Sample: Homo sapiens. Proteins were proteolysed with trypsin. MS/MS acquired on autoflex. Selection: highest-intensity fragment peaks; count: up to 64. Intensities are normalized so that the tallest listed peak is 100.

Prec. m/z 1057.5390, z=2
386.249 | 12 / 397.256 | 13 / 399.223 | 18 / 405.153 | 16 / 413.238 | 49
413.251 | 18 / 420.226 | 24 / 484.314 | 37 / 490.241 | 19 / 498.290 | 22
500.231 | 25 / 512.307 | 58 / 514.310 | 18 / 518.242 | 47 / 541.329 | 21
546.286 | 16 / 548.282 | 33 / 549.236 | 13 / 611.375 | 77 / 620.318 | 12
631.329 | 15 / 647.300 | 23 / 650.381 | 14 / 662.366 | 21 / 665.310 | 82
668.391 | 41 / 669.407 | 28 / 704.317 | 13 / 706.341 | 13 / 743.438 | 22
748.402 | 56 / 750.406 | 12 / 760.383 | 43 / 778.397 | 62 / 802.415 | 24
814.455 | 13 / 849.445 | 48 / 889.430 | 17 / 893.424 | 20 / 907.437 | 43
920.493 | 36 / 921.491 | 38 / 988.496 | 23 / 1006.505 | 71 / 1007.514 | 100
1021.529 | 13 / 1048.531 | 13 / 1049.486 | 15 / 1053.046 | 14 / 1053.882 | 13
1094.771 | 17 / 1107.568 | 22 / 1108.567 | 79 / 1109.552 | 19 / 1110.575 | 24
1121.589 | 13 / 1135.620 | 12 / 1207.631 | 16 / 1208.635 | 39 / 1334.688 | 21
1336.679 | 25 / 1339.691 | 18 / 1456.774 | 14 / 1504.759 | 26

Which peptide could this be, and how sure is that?
TTSDLFLEVTSATSLQIC[Carbamidomethyl]K
Probability correct: 99%

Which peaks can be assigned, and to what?
420.226 -> y3, 548.282 -> y4, 748.402 -> y6, 849.445 -> y7, 920.493 -> y8, 1007.514 -> y9, 1108.567 -> y10, 1207.631 -> y11, 1336.679 -> y12, 518.242 -> b5, 665.310 -> b6, 778.397 -> b7, 907.437 -> b8, 1006.505 -> b9, 1107.568 -> b10, 500.231 -> b5-H2O, 647.300 -> b6-H2O, 760.383 -> b7-H2O, 889.430 -> b8-H2O, 988.496 -> b9-H2O, 750.406 -> a7, 1048.531 -> parent-H2O++, 921.491 -> y8 isotope
Probable second peptide in the scan: LGELVVGPYDNTVVLEELR (2+, m/z 1058.07): 413.238 -> b4, 512.307 -> b5, 546.286 -> y4, 611.375 -> b6, 668.391 -> b7, 1504.759 -> y13